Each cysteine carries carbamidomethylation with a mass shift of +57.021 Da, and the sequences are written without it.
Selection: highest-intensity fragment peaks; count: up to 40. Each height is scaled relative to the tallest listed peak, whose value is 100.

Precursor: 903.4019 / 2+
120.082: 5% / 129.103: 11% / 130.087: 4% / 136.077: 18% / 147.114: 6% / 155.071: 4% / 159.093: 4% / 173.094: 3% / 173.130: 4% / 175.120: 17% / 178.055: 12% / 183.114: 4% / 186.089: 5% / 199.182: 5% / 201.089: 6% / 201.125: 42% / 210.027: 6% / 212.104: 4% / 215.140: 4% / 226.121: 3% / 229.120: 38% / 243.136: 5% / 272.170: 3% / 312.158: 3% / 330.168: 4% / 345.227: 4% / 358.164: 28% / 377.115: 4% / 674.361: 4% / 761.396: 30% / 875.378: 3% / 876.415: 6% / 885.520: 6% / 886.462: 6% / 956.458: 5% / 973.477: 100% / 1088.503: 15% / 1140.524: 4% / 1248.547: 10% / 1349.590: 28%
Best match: DLEVTCDPDSGGSQGLR (very strong)
PTMs: only the fixed ones; Chemical formula: C71H116N22O31S; Calculated monoisotopic mass: 1804.7898 Da; Share of listed intensity explained: 73%; Cleavages seen: 11 of 16; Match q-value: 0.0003; Source protein: 182 kDa tankyrase-1-binding protein (TNKS1BP1, Q9C0C2); Protein positions: 1319-1335; Precursor neutral mass: 1804.789 Da; Residues the ladder does not order: D1-L2, G11-Q14, G15-L16
Fragment assignments:
120.082: 5% unknown / 129.103: 11% unknown / 130.087: 4% unknown / 136.077: 18% unknown / 147.114: 6% unknown / 155.071: 4% unknown / 159.093: 4% unknown / 173.094: 3% unknown / 173.130: 4% unknown / 175.120: 17% y1+ / 178.055: 12% unknown / 183.114: 4% unknown / 186.089: 5% internal-QG / 199.182: 5% unknown / 201.089: 6% unknown / 201.125: 42% a2+ / 210.027: 6% unknown / 212.104: 4% unknown / 215.140: 4% internal-LE-CO / 226.121: 3% unknown / 229.120: 38% b2+ / 243.136: 5% internal-LE / 272.170: 3% unknown / 312.158: 3% unknown / 330.168: 4% a3+ / 345.227: 4% y3+ / 358.164: 28% b3+ / 377.115: 4% internal-TCD / 674.361: 4% y7+ / 761.396: 30% y8+ / 875.378: 3% unknown / 876.415: 6% y9+ / 885.520: 6% unknown / 886.462: 6% unknown / 956.458: 5% y10-NH3+ / 973.477: 100% y10+ / 1088.503: 15% y11+ / 1140.524: 4% unknown / 1248.547: 10% y12+ / 1349.590: 28% y13+

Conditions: organism=Homo sapiens. The enzyme used for digestion was trypsin. The instrument was Q Exactive. Fragment peaks have been charge-reduced to 1+ wherever their charge could be determined.